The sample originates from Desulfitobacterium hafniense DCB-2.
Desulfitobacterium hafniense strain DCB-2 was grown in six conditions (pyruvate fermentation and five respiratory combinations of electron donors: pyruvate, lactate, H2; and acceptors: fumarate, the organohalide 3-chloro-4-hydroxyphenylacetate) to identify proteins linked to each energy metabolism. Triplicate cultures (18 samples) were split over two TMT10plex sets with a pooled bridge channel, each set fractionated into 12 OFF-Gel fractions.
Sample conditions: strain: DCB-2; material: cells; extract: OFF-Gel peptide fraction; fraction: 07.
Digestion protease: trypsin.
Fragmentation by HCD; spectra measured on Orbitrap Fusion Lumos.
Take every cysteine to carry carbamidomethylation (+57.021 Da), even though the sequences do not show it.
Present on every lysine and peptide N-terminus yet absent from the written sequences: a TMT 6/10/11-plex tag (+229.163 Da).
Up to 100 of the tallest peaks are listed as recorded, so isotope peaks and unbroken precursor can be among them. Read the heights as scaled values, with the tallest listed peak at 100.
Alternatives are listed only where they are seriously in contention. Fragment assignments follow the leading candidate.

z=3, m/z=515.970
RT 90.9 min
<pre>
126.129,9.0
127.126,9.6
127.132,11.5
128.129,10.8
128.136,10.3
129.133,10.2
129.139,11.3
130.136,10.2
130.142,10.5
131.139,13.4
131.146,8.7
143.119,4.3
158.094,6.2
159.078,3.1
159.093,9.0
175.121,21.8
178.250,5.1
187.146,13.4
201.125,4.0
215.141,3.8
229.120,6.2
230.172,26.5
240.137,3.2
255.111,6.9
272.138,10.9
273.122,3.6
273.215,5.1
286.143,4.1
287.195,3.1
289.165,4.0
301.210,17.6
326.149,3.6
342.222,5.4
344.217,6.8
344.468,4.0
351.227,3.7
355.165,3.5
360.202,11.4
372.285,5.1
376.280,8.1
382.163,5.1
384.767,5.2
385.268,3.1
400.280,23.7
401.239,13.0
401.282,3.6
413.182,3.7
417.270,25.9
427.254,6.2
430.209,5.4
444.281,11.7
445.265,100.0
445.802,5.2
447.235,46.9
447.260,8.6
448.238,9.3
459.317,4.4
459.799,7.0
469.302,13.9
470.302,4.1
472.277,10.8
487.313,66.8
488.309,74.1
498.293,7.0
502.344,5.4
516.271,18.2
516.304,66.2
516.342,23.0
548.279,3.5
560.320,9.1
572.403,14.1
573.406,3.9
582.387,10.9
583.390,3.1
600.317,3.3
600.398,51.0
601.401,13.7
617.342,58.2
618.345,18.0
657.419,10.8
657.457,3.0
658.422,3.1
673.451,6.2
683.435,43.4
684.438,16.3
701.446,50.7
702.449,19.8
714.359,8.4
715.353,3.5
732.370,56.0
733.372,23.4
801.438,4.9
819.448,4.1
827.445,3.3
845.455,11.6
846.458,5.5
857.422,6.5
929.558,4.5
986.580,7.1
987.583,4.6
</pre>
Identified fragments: 175.121: y1 +R, 289.165: y2 +N, 360.202: y3 +A, 447.235: y4 +S, 560.320: y5 +L, 617.342: y6 +G, 732.370: y7 +D, 845.455: y8 +I, 301.210: b1 +A, 400.280: b2 +V, 487.313: b3 +S, 600.398: b4 +L, 701.446: b5 +T, 929.558: b7 +ID, 986.580: b8 +G, 158.094: y1-17, 272.138: y2-17, 430.209: y4-17, 600.317: y6-17, 714.359: y7-18, 827.445: y8-18, 469.302: b3-18, 582.387: b4-18, 683.435: b5-18, 273.215: a1, 372.285: a2, 459.317: a3, 572.403: a4, 673.451: a5, 159.078: int SA, 187.146: int LT-28, 201.125: int SL, 215.141: int LT, 229.120: int ID, 255.111: int SAN-18, 273.122: int SAN, 286.143: int IDG, 230.172: whole tag, 126.129: reporter ion, 127.126: reporter ion, 127.132: reporter ion, 128.129: reporter ion, 128.136: reporter ion, 129.133: reporter ion, 129.139: reporter ion, 130.136: reporter ion, 130.142: reporter ion, 131.139: reporter ion, 131.146: reporter ion, 401.282: b2+i, 448.238: y4+i, 470.302: b3-18+i, 573.406: a4+i, 583.390: b4-18+i, 601.401: b4+i, 618.345: y6+i, 684.438: b5-18+i, 702.449: b5+i, 733.372: y7+i, 846.458: y8+i, 987.583: b8+i
Plausible peptides: {"AVSLTIDGLSANR": "99%"}
PTMs: only the fixed ones
Molecular formula: C63[13C]4H117N18[15N]O22
Calculated mass: 1544.8725 Da
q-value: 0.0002
Taxon: Desulfitobacterium hafniense
Measured neutral mass: 1544.888 Da